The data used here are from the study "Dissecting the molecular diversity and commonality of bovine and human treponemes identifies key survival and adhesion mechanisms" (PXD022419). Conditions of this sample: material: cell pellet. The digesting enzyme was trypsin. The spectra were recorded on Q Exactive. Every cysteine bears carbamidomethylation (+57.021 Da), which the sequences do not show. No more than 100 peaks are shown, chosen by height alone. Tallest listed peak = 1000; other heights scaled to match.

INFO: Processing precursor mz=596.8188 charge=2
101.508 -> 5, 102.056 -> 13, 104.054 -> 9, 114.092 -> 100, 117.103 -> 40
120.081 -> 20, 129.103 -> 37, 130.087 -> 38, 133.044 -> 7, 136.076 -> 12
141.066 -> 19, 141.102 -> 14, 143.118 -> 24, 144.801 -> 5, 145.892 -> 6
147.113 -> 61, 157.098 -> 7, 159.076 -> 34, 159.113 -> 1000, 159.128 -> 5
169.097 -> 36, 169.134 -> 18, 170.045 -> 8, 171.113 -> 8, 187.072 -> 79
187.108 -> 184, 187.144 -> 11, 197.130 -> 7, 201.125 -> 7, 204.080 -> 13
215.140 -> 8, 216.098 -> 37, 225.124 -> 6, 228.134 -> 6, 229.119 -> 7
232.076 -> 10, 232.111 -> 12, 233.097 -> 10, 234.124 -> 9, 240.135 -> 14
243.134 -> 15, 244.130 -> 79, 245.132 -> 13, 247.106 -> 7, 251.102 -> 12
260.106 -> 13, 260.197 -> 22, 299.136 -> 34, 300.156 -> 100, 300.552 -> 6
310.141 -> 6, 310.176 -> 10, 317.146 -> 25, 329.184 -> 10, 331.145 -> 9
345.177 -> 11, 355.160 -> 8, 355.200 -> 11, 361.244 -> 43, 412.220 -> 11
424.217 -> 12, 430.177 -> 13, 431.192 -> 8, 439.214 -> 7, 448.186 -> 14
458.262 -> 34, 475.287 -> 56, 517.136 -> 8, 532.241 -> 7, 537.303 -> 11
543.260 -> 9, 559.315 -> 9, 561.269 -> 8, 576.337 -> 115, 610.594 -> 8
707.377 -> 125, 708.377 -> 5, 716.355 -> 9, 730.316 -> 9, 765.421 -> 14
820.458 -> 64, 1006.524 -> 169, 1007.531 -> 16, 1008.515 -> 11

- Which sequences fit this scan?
  SVGELMTNTLK
Estimated probability: 0.99

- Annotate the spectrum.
  147.113: y1, 260.197: y2, 361.244: y3, 475.287: y4, 576.337: y5, 707.377: y6, 820.458: y7, 1006.524: y9, 187.108: b2, 244.130: b3, 129.103: y1-H2O, 130.087: y1-NH3, 458.262: y4-NH3, 559.315: y5-NH3, 169.097: b2-H2O, 355.160: b4-H2O, 159.113: a2, 157.098: internal VG, 159.076: internal GE-CO, 187.072: internal GE, 187.144: internal TL-CO, 197.130: internal TL-H2O, 215.140: internal TL, 216.098: internal TN, 225.124: internal EL-H2O, 233.097: internal MT, 243.134: internal EL, 245.132: internal LM, 299.136: internal TNT-H2O, 300.156: internal GEL, 317.146: internal TNT, 329.184: internal NTL, 448.186: internal MTNT, 102.056: imm(E), 104.054: imm(M), 708.377: y6 13C, 1007.531: y9 13C

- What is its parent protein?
  DNA-directed RNA polymerase subunit beta (rpoB, A0AA87NM94, Treponema medium), residues 412 to 422.